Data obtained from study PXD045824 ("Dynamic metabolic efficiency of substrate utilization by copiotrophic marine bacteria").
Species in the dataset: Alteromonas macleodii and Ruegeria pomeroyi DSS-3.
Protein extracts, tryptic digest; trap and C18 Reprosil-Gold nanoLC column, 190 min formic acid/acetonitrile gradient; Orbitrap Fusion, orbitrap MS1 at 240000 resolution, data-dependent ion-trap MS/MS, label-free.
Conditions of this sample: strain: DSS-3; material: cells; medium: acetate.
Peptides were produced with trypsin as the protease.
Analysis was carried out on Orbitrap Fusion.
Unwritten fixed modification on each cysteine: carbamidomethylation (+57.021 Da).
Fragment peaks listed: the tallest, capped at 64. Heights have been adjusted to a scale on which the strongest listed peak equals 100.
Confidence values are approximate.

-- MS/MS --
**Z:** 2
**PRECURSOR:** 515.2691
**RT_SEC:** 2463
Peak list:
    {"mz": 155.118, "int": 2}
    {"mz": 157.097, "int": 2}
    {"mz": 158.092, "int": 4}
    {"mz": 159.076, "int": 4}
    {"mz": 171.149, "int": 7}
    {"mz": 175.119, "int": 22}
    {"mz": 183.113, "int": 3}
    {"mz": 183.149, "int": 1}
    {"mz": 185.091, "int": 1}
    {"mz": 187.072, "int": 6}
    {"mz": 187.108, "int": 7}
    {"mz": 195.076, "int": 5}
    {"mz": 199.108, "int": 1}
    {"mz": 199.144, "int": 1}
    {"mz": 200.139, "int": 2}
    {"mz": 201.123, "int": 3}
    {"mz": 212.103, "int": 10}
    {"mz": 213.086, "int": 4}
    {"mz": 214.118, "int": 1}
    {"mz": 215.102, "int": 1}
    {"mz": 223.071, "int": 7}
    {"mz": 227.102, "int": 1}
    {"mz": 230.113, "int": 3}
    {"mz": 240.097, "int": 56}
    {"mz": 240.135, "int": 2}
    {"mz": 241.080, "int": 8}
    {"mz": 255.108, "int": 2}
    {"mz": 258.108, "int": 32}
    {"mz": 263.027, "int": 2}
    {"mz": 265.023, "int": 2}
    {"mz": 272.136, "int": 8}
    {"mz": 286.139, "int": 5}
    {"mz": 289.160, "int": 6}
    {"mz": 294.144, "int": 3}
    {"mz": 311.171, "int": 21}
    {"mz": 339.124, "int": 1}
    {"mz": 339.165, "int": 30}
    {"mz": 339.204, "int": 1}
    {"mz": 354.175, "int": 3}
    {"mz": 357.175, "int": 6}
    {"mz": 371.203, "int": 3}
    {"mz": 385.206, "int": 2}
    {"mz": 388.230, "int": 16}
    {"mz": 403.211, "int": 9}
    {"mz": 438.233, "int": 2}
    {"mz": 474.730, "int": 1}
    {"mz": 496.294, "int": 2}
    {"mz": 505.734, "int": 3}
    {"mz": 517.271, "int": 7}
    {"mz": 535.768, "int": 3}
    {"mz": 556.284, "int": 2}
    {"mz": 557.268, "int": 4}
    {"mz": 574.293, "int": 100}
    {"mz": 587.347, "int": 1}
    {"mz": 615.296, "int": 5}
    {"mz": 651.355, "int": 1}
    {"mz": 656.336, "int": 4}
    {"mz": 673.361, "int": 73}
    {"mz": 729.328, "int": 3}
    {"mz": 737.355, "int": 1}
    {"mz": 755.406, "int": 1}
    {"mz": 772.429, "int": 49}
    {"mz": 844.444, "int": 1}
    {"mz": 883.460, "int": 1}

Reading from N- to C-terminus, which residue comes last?
Arginine, R.

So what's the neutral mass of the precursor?
1028.524 Da = 2 × (m/z − 1.00728).

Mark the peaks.
175.119 -> y1 +R; 289.160 -> y2 +N; 388.230 -> y3 +V; 517.271 -> y4 +E; 574.293 -> y5 +G; 673.361 -> y6 +V; 772.429 -> y7 +V; 258.108 -> b2 +EQ; 357.175 -> b3 +V; 158.092 -> y1-NH3; 272.136 -> y2-NH3; 371.203 -> y3-NH3; 556.284 -> y5-H2O; 557.268 -> y5-NH3; 656.336 -> y6-NH3; 755.406 -> y7-NH3; 883.460 -> y8-NH3; 240.097 -> b2-H2O; 241.080 -> b2-NH3; 339.165 -> b3-H2O; 438.233 -> b4-H2O; 230.113 -> a2; 157.097 -> int. VG; 159.076 -> int. GE-CO; 171.149 -> int. VV-CO; 187.072 -> int. GE; 199.144 -> int. VV; 214.118 -> int. VN; 286.139 -> int. VGE; 385.206 -> int. VVGE

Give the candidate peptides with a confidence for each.
EQVVGEVNR
Est. probability: 99%

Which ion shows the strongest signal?
m/z 574.293 is assigned as y5, that is, the last 5 residues (GEVNR), charge 1+.

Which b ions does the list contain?
b2 and b3.

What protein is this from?
Acyl-CoA dehydrogenase family protein (SPO1968, Q5LS02, Ruegeria pomeroyi), residues 233 to 241.